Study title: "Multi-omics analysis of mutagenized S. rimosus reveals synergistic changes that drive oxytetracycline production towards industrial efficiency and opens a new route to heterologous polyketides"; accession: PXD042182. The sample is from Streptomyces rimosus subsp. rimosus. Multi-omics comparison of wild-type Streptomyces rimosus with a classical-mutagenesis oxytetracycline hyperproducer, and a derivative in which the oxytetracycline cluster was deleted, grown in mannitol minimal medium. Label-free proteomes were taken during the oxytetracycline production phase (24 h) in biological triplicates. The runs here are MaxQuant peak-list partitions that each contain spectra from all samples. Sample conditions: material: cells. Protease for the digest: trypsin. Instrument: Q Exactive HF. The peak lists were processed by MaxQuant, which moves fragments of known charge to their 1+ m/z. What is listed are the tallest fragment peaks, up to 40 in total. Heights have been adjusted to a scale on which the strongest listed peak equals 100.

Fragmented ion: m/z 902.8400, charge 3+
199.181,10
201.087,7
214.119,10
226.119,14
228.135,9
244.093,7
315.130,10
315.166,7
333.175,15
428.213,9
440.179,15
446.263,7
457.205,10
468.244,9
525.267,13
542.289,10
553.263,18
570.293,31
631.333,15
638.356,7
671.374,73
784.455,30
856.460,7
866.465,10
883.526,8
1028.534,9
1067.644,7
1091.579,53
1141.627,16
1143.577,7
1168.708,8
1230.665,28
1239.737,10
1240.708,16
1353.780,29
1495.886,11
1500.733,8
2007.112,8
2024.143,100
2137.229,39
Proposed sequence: AAAENIIPTTTGAAK[Carbamidomethyl]ATALVLPQLEGK - 70%
Assigned peaks:
201.087 AE internal
214.119 b3
226.119 PQ internal
228.135 NI internal
244.093 EN internal
315.130 AEN internal
315.166 y3-H2O
333.175 y3
428.213 AENI internal
440.179 b5-NH3
446.263 y4
457.205 b5
468.244 PQLE internal
525.267 PQLEG internal
553.263 b6-NH3
570.293 b6
671.374 y6
784.455 y7
883.526 y8
1067.644 y10
1168.708 y11
1239.737 y12
1495.886 y14
2007.112 y20-NH3
2024.143 y20
2137.229 y21